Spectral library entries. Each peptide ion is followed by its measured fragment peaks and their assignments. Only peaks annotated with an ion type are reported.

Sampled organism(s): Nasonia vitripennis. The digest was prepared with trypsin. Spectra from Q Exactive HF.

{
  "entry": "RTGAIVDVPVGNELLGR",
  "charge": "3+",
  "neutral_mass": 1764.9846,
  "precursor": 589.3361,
  "mass_to_charge": [129.066, 169.133, 175.118, 187.107, 197.128, 215.101, 232.139, 254.149, 299.685, 345.224, 357.199, 368.191, 386.211, 455.265, 458.306, 477.770, 499.297, 587.347, 598.366, 696.366, 701.388, 713.391, 741.389, 758.413, 784.463, 812.459, 840.452, 857.480, 937.509, 954.533],
  "relInt": [1.4, 17.5, 4.1, 4.9, 8.9, 7.4, 4.8, 2.5, 2.8, 4.1, 3.2, 1.3, 4.6, 1.1, 6.2, 21.0, 20.4, 3.5, 7.0, 2.7, 5.9, 100.0, 1.2, 45.5, 3.1, 39.5, 1.1, 21.1, 3.4, 57.7],
  "ann": ["internal GA", "internal VP-CO", "y1", "internal VD-CO", "internal VP", "internal VD", "y2", "internal PVG", "b6++", "y3", "b7++", "internal PVGN", "b4", "b9++", "y4", "y9++", "b5", "y5", "b6", "b7-NH3", "y6", "b7", "y7-NH3", "y7", "a8", "b8", "y8-NH3", "y8", "y9-NH3", "y9"]
}
How sure: 0.99

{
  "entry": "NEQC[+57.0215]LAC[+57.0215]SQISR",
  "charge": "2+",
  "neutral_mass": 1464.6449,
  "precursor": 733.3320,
  "mass_to_charge": [101.071, 175.119, 216.098, 226.081, 244.091, 262.150, 372.149, 375.233, 532.184, 590.320, 602.779, 750.356, 821.392, 934.481, 1094.500, 1222.546],
  "relInt": [13.4, 32.3, 26.8, 14.0, 31.2, 26.6, 26.9, 11.4, 8.8, 31.9, 10.3, 57.2, 100.0, 47.1, 64.0, 25.1],
  "ann": ["imm. Q", "y1", "a2", "b2-H2O", "b2", "y2", "b3", "y3", "b4", "y5", "y10-H2O++", "y6", "y7", "y8", "y9", "y10"]
}
How sure: 0.99

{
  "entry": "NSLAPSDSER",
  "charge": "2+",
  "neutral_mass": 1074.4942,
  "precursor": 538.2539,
  "mass_to_charge": [84.045, 86.097, 87.056, 88.040, 102.055, 174.087, 175.119, 201.122, 202.082, 287.170, 297.155, 298.141, 315.165, 345.656, 386.203, 391.194, 690.304, 743.335, 761.340],
  "relInt": [7.6, 71.3, 7.6, 9.5, 12.5, 13.7, 53.7, 20.3, 32.6, 10.9, 17.8, 6.9, 48.1, 21.8, 8.7, 12.4, 100.0, 11.1, 46.5],
  "ann": ["imm. E-H2O", "imm. L/I", "a1", "imm. D", "imm. E", "a2", "y1", "internal SL", "b2", "a3", "b3-H2O", "b3-NH3", "b3", "y6++", "b4", "y3", "y6", "y7-H2O", "y7"]
}
How sure: 0.99

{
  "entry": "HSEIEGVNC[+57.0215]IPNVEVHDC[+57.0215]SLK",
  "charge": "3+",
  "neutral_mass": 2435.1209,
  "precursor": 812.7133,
  "mass_to_charge": [212.103, 225.097, 467.224, 513.718, 596.265, 649.315, 653.287, 752.355, 759.343, 866.392, 987.444, 1026.424, 1111.517, 1139.510, 1200.560, 1280.600, 1297.619],
  "relInt": [5.5, 5.4, 5.4, 16.5, 5.9, 25.7, 8.5, 20.6, 19.5, 17.4, 9.7, 29.1, 6.5, 26.2, 6.7, 8.6, 100.0],
  "ann": ["internal PN", "b2", "b4", "b9++", "b5", "y11++", "b6", "b7", "y6", "b8", "y8", "b9", "a10", "b10", "y10", "y11-NH3", "y11"]
}
How sure: 0.99